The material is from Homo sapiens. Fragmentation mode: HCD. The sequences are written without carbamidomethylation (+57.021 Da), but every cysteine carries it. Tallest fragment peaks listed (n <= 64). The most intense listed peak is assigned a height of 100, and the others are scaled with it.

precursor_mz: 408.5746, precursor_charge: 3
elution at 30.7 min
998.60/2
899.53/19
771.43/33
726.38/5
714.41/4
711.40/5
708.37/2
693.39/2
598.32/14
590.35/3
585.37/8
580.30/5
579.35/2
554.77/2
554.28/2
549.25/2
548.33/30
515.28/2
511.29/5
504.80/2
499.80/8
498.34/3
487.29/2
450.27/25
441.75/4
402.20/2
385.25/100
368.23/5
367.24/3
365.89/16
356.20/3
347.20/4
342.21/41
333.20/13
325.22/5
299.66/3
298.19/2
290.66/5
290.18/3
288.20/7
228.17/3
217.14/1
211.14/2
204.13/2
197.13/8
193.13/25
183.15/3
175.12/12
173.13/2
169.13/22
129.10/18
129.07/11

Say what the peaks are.
mz,ion
175.12,y1
288.20,y2
385.25,y3
193.13,y3(2+)
498.34,y4
585.37,y5
714.41,y6
771.43,y7
899.53,y8
450.27,y8(2+)
998.60,y9
499.80,y9(2+)
548.33,y10(2+)
365.89,y10(3+)
129.07,b2
726.38,b8
367.24,y3-H2O
368.23,y3-NH3
441.75,y8-NH3(2+)
708.37,b8-H2O
169.13,int PV-CO
183.15,int IP-CO
197.13,int PV
211.14,int IP
228.17,int VK
325.22,int PVK
402.20,int KGES
511.29,int PVKGE
598.32,int PVKGES

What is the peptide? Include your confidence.
GAPVKGESIPIR (prob. 0.99)